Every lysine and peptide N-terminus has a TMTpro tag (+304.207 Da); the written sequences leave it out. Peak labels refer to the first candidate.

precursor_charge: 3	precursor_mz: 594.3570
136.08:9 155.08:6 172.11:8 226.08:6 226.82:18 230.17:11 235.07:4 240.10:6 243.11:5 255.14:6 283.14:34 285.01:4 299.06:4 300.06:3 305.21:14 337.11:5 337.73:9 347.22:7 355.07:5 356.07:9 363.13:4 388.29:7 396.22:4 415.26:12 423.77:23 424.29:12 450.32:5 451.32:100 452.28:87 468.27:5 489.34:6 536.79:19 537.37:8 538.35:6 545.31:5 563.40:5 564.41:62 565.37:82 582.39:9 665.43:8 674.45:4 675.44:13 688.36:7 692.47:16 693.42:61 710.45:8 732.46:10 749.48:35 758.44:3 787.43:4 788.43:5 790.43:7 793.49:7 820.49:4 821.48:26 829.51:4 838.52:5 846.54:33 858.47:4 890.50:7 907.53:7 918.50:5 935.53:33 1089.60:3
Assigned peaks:
y1: 451.32
y2: 564.41
y3: 692.47
y4: 749.48
y5: 846.54
y5++: 423.77
b1: 452.28
b2: 565.37
b3: 693.42
b4: 821.48
b5: 935.53
b7: 1089.60
y3-H2O: 674.45
y3-NH3: 675.44
y4-NH3: 732.46
y5-NH3: 829.51
y5-NH3++: 415.26
b5-NH3: 918.50
a1: 424.29
a2: 537.37
a3: 665.43
a4: 793.49
a5: 907.53
int(PG): 155.08
int(QN): 243.11
int(PGQ): 283.14
int(PGQL): 396.22
cleaved tag: 305.21
Best candidate: FIQQNPGQLK (confident, 99%)
PTMs: only the fixed ones
Calculated mass: 1780.0492 Da
Share of listed intensity explained: 75%
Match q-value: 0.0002
Probable second peptide in the scan: YYGVAYGYSK, charge 3, m/z 593.66; its peaks: y2 538.35, b3 688.36, y4 758.44, b4 787.43, b5 858.47

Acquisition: The protease here was trypsin. The measurements were made on Orbitrap Fusion Lumos.